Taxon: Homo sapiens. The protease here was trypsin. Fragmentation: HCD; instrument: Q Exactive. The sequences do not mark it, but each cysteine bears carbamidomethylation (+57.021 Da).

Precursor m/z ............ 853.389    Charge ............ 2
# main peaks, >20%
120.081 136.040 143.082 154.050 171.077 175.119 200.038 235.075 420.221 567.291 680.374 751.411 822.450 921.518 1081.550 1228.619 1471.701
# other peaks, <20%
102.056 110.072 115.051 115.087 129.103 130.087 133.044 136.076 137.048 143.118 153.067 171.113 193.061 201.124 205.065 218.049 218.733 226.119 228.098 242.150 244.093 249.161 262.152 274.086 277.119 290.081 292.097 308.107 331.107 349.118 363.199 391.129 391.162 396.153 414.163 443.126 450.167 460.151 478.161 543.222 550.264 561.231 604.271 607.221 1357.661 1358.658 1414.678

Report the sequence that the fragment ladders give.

The precursor ion (m/z 853.389, charge 2+) has a neutral mass of 1704.763 Da.

Start at 19.018 (water plus a proton) and follow the y series from the C-terminus:
y1 175.119: +156.101 = R
y2 262.152: +87.033 = S
y3 363.199: +101.047 = T
y4 420.221: +57.022 = G
y5 567.291: +147.070 = F
y6 680.374: +113.083 = L/I
y7 751.411: +71.037 = A
y8 822.450: +71.039 = A
y9 921.518: +99.068 = V
y10 1081.550: +160.032 = C(+57.02)
y11 1228.619: +147.069 = F
y12 1357.661: +129.042 = E
y13 1414.678: +57.017 = G
y14 1471.701: +57.023 = G
Taking the last y ion from MH+ leaves 234.07 = a mass that would fit M(+15.99) + S

The b-ion series, read from the N-terminus, with a start of 1.007 (one proton):
b2 235.075: +234.068 = a mass that would fit M(+15.99) + S
b3 292.097: +57.022 = G
b4 349.118: +57.021 = G
b5 478.161: +129.043 = E

What the steps support is (234.068 Da)GGEFCVAALFGTSR; they leave the rest open. Read L as L or I.

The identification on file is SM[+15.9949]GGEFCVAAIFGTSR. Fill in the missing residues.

- SM[+15.9949]: calculated 234.067, observed 234.068
Peptide mass: 1704.760 Da (calculated).

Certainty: 0.99
Assigned peaks:
- y8, 822.450
- y5, 567.291
- y10, 1081.550
- y7, 751.411
- y6, 680.374
- y4, 420.221
- b2, 235.075
- y9, 921.518
- y11, 1228.619
- y14, 1471.701
- immonium F, 120.081
- b2-CH4SO, 171.077
- int AA, 143.082
- y1, 175.119
- b5-H2O, 460.151
- int VA, 171.113
- int VA-CO, 143.118
- b5, 478.161
- y2, 262.152
- b3, 292.097
- int GGE, 244.093
- int VAA, 242.150
- b4, 349.118
- b5-CH4SO, 414.163
- b6-H2O, 607.221
- b3-CH4SO, 228.098
- int M[+15.9949]GGE, 391.129
- b4-H2O, 331.107
- a5, 450.167
- y13, 1414.678
- int EF, 277.119
- b6-CH4SO, 561.231
- int FC, 308.107
- int M[+15.9949]G, 205.065
- y12 isotope, 1358.658
- int GGEF, 391.162
- y5-NH3, 550.264
- y3, 363.199
- y12, 1357.661
- immonium C(cam), 133.044
- immonium E, 102.056
- int GG, 115.051
- b3-H2O, 274.086
- int AA-CO, 115.087